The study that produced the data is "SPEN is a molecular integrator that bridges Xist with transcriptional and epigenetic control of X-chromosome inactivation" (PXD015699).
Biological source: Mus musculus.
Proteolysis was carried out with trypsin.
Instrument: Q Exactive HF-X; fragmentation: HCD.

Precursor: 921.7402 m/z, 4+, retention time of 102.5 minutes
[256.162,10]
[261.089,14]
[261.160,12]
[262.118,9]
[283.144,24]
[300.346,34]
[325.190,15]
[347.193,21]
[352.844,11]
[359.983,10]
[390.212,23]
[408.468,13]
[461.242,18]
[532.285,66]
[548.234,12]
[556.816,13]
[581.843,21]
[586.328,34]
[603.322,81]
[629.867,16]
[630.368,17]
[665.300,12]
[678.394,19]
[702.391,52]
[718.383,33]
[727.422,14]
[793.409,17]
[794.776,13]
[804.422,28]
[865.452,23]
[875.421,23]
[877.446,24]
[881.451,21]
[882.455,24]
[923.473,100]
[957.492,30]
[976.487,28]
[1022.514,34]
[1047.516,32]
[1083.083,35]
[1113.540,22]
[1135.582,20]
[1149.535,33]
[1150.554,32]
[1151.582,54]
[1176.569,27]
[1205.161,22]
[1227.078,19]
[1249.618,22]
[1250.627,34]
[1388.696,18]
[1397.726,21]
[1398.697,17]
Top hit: VSAIDFRDIMVTIRPHVLTPFVEECLVAAAGGTR - 0.90
Modified residues: none
Chemical formula: C164H267N45O47S2
Theoretical neutral mass: 3682.9327 Da
Mass error: -0.3 ppm
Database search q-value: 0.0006
Neutral mass: 3682.932 Da
Order not shown by the fragments: V1-F21, E24-L26, G31-R34
Identified fragments:
| m/z | ion |
|---|---|
| 390.212 | y4 |
| 461.242 | y5 |
| 532.285 | y6 |
| 603.322 | y7 |
| 702.391 | y8 |
| 1047.516 | y11 |
| 1176.569 | y12 |
| 1205.161 | b21++ |